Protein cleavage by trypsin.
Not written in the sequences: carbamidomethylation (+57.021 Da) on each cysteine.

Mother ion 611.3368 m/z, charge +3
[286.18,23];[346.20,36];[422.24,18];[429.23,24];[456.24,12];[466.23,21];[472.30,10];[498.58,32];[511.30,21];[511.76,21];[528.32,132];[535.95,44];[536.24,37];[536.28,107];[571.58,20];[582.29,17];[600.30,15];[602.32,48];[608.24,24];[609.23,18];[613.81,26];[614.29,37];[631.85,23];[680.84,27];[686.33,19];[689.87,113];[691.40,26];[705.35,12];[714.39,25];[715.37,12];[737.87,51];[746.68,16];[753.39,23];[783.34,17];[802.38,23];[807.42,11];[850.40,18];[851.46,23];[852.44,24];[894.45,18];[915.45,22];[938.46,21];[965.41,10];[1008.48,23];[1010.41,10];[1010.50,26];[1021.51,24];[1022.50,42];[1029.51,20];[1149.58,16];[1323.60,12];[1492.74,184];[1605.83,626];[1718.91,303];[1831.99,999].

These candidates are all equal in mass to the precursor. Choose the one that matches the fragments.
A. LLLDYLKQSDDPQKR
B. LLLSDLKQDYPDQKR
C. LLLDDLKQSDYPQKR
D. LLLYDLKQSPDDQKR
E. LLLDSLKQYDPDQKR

C fits best. Counting the matched b and y ions gives 4 for A, 3 for B, 9 for C, 3 for D and 3 for E.

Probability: 0.99
Fragment annotation: [(346.20, "y(5)++"), (511.30, "y(4)-NH3"), (528.32, "y(4)"), (535.95, "y(13)+++"), (631.85, "y(10)++"), (680.84, "y(11)-NH3++"), (691.40, "y(5)"), (737.87, "y(12)-H2O++"), (851.46, "y(14)-NH3++"), (1021.51, "y(8)"), (1149.58, "y(9)"), (1492.74, "y(12)"), (1605.83, "y(13)"), (1718.91, "y(14)"), (1831.99, "precursor")]